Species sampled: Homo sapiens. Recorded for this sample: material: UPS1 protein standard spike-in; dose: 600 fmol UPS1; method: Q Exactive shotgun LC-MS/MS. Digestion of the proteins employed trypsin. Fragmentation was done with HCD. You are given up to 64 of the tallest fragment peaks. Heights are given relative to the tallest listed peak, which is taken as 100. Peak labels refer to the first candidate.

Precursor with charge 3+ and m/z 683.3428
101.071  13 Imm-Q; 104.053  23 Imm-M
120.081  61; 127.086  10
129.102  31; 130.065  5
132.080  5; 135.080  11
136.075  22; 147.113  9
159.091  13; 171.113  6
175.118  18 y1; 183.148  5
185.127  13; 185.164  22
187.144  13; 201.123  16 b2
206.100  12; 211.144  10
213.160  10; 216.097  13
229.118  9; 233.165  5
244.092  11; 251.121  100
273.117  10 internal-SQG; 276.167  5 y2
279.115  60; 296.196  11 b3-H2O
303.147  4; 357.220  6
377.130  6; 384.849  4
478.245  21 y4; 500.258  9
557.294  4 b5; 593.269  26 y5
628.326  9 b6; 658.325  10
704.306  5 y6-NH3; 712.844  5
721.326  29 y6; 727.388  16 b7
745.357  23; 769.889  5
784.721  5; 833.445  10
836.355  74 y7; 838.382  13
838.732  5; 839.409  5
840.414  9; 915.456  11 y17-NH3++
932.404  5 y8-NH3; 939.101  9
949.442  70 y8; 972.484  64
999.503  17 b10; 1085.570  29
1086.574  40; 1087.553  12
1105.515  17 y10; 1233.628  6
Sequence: LSLQDAVSQGVIDQDMATR with an M+1 precursor [90%]
Molecular formula: C84H143N25O32S; Calculated mass: 2046.0052 Da; Protein: Desmoplakin (DSP, P15924); Residues: 2669-2687; Protein's organism: Homo sapiens; Measured neutral mass: 2047.007 Da (M+1 peak); Order not fixed by the main ion series: L1-S2, L3-D5, S8-Q9, M16-A17